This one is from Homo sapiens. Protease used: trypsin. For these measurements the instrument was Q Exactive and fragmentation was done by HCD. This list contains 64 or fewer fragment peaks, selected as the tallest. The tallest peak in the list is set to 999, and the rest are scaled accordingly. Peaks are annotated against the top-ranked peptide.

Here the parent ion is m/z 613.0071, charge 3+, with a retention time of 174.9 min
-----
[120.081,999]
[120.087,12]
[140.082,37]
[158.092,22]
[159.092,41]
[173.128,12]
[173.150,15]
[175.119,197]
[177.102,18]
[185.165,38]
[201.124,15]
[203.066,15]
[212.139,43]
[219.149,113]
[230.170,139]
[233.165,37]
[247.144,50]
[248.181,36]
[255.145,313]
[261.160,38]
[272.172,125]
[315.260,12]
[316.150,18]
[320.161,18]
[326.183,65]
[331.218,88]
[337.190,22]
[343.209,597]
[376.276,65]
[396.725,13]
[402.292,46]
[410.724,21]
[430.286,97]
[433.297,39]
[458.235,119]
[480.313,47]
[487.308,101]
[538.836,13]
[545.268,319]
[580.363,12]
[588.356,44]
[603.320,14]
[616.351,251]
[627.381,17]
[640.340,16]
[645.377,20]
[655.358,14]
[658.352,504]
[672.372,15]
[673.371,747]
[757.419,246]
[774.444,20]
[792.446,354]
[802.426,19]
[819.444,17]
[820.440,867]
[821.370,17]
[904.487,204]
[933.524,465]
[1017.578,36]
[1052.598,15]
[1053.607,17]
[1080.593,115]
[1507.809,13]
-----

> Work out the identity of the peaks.
imm(F) at 120.081; y1-NH3 at 158.092; int LS-CO at 173.128; y1 at 175.119; int LS at 201.124; int SD at 203.066; int FV-CO at 219.149; whole tag at 230.170; int FL-CO at 233.165; int FV at 247.144; y2-NH3 at 255.145; int FL at 261.160; y2 at 272.172; int LSD at 316.150; y3-NH3 at 326.183; b1 at 331.218; y3 at 343.209; a2 at 402.292; b2 at 430.286; y4 at 458.235; b3 at 487.308; y5 at 545.268; a4 at 588.356; b4 at 616.351; y6-H2O at 640.340; a5 at 645.377; b5-H2O at 655.358; y6 at 658.352; b5 at 673.371; y7 at 757.419; a6 at 792.446; b6-H2O at 802.426; b6 at 820.440; y8 at 904.487; b7 at 933.524; y9 at 1017.578; a8 at 1052.598; a8 13C at 1053.607; b8 at 1080.593

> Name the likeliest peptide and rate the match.
[+229.1629]-TVGEGFLFVLSDAPR [0.99]

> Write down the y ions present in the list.
y1, y2, y3, y4, y5, y6, y7, y8 and y9.

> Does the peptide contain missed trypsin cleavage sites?
Missed sites: 0.

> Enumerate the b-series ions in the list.
b1, b2, b3, b4, b5, b6, b7 and b8.